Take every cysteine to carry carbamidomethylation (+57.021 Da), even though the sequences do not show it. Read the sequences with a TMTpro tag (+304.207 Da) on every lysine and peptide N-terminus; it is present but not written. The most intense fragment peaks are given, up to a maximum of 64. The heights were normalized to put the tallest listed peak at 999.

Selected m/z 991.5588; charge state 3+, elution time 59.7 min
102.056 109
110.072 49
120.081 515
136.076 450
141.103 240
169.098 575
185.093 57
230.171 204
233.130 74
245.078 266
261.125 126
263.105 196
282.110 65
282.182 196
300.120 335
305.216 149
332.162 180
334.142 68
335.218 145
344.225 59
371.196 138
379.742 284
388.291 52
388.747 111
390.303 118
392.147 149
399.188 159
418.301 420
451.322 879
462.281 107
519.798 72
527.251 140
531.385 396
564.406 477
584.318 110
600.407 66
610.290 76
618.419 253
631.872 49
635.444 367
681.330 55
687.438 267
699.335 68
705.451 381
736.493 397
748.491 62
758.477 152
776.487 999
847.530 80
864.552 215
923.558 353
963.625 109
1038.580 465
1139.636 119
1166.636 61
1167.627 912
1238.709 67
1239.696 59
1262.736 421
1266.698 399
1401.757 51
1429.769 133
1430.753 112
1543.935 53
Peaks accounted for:
451.322 y1 +K
564.406 y2 +I
635.444 y3 +A
736.493 y4 +T
864.552 y5 +Q
963.625 y6 +V
1262.736 y9 +PSD
631.872 y9²⁺
418.301 b1 +L
531.385 b2 +L
618.419 b3 +S
705.451 b4 +S
776.487 b5 +A
923.558 b6 +F
1038.580 b7 +D
1167.627 b8 +E
1266.698 b9 +V
1429.769 b10 +Y
847.530 y5-NH3
600.407 b3-H2O
687.438 b4-H2O
758.477 b5-H2O
390.303 a1
748.491 a5
1139.636 a8
1238.709 a9
141.103 int PA-CO
169.098 int PA
185.093 int PS
233.130 int YP-CO
245.078 int DE
261.125 int YP
263.105 int FD
282.110 int PSD-H2O
282.182 int PAL
300.120 int PSD
332.162 int YPA
334.142 int AFD
392.147 int FDE
399.188 int PSDV
527.251 int PSDVQ
102.056 immonium E
120.081 immonium F
136.076 immonium Y
305.216 cleaved tag
Rank 1: LLSSAFDEVYPALPSDVQTAIK (secure)
Modified residues: only the fixed ones
Molecular formula: C124[13C]14H220N26[15N]4O41
Error: +4.8 ppm
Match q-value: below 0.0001
Stretches of unproven order: P11-L13, P14-D16

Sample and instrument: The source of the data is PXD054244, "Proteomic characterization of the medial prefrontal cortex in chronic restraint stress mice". Taxon: Mus musculus. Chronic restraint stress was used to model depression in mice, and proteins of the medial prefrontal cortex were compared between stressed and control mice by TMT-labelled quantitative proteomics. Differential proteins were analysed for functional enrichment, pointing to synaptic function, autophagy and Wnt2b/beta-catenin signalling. Experimental condition: material: medial prefrontal cortex. Protease: trypsin. The peptides were measured on Orbitrap Fusion Lumos.